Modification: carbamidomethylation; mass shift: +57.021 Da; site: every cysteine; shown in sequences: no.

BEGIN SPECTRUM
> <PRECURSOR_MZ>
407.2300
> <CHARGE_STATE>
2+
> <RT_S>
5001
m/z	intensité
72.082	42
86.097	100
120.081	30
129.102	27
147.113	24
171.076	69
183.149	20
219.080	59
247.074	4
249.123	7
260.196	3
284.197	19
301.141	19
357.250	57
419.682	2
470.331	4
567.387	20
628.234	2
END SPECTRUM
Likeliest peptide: DMPLPLK
Match probability: 99%
Competing matches: nothing close
Formula: C37H64N8O10S
Calculated mass: 812.4466 Da
Share of listed intensity explained: 63%
Cleavages seen: 5 of 6
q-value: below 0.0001
Source protein: Phenylalanine--tRNA ligase beta subunit (fars-3, Q19713)
What each peak is: 86.097 = imm L/I, 219.080 = a2+, 357.250 = y3+, 129.102 = y1-H2O+, 147.113 = y1+, 567.387 = y5+, 284.197 = y5++, 247.074 = b2+, 470.331 = y4+, 260.196 = y2+

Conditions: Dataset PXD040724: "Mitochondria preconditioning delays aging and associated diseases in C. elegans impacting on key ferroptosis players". The sample is from Caenorhabditis elegans. Conditions of this sample: material: whole worms; extract: tryptic digest of worm lysate. Cleavage enzyme: trypsin. The instrument used was Q Exactive.